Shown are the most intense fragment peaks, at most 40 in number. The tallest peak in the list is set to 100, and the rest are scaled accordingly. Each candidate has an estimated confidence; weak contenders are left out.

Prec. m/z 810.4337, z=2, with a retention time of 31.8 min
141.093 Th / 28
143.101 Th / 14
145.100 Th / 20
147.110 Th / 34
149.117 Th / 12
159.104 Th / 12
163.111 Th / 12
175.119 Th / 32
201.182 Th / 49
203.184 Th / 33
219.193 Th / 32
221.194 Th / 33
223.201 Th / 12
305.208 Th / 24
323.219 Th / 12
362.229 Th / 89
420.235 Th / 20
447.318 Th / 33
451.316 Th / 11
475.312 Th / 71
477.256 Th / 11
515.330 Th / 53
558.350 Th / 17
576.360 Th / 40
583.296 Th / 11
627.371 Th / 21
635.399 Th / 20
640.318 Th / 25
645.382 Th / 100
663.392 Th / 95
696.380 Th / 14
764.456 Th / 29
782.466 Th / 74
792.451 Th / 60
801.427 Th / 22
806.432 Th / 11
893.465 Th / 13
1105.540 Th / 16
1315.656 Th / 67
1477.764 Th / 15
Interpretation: (itraq8)-GGSGSGVSPDILNR (probable, 90%)
Modified residues: an iTRAQ 8-plex tag on the N-terminus
Precursor error: -3.3 ppm
Matched intensity: 12%
Backbone bonds with an ion: 4 of 13
Protein match: Elongation factor 1-delta protein (C7M84_015318, A0A3R7LWV0)
Residues: 149-162
Taxon: Penaeus vannamei
Measured neutral mass: 1618.853 Da
Residues the ladder does not order: G1-V7, P9-D10, I11-N13
Ion assignments: y(1) at 175.119; y(9)-NH3²⁺ at 477.256; y(4) at 515.330; precursor-H2O²⁺ at 801.427; b(7) at 806.432; b(8) at 893.465; b(10) at 1105.540

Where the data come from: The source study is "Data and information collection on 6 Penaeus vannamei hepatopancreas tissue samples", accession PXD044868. Biological source: Penaeus vannamei. Conditions of this sample: material: hepatopancreas; treatment: white spot syndrome virus infection; time: 12 h post infection. Proteolysis: trypsin. The instrument used was Q Exactive HF.